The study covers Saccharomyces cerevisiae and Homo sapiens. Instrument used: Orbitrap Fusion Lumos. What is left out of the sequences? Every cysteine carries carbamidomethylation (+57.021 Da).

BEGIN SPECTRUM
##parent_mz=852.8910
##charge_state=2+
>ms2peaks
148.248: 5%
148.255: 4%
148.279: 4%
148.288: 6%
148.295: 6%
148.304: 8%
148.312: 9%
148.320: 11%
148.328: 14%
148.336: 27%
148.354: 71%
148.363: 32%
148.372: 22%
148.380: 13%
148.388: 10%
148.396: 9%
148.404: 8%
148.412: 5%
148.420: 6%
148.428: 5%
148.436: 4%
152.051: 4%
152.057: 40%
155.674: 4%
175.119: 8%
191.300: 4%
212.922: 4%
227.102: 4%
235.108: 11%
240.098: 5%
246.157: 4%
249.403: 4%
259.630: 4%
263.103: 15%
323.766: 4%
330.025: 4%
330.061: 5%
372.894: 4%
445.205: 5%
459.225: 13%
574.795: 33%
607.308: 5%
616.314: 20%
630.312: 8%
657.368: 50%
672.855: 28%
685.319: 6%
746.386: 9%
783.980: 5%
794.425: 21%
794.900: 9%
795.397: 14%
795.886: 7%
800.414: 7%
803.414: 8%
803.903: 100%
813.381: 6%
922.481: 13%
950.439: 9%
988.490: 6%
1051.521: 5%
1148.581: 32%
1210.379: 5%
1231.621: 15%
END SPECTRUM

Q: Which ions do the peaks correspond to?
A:
mz,ion
175.119,y1
246.157,y2
657.368,y6
794.425,y7
922.481,y8
1051.521,y9
1148.581,y10
574.795,y10^2+
263.103,b2
1231.621,y11-H3PO4
616.314,y11-H3PO4^2+
672.855,y12-H3PO4^2+
746.386,y13-H3PO4^2+
459.225,b4-H3PO4
685.319,b6-H3PO4
813.381,b7-H3PO4
950.439,b8-H3PO4
235.108,a2
803.903,p-H3PO4^2+
227.102,internal PE

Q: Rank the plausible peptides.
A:
* DFLT(+79.97)PEQHPSNIAR, confident

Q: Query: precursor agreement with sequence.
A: Theoretical m/z = 852.8907, thus error = +0.4 ppm.

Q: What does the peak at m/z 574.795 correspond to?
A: m/z 574.795: y10^2+, the last 10 residues (PEQHPSNIAR), charge 2+.

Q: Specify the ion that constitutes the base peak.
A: mz=803.903; ion=p-H3PO4^2+; description=the whole peptide after loss of phosphoric acid